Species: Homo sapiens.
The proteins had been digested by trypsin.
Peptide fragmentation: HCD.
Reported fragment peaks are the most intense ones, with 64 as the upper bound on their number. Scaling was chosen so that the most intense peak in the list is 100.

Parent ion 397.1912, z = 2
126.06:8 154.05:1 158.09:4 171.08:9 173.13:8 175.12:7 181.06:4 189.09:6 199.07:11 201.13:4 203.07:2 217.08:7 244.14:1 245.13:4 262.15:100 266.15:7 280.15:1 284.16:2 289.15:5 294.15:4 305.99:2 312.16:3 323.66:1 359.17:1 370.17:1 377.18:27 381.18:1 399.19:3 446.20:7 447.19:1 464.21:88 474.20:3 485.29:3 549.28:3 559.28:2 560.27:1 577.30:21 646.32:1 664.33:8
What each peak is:
158.09,y1-NH3
173.13,internal-SL-CO
175.12,y1
189.09,a2
199.07,b2-H2O
201.13,internal-SL
203.07,internal-SD
217.08,b2
244.14,y2-H2O
245.13,y2-NH3
262.15,y2
280.15,y5-H2O^2+
289.15,y5^2+
312.16,b3-H2O
323.66,y6-H2O^2+
359.17,y3-H2O
377.18,y3
399.19,b4-H2O
446.20,y4-H2O
464.21,y4
559.28,y5-H2O
560.27,y5-NH3
577.30,y5
646.32,y6-H2O
664.33,y6
Best match: ESLSDSR
Reliability: 99%
Molecular formula: C30H52N10O15
Monoisotopic mass: 792.3614 Da
Explained intensity: 87%
Neutral mass: 792.368 Da
Order not shown by the fragments: none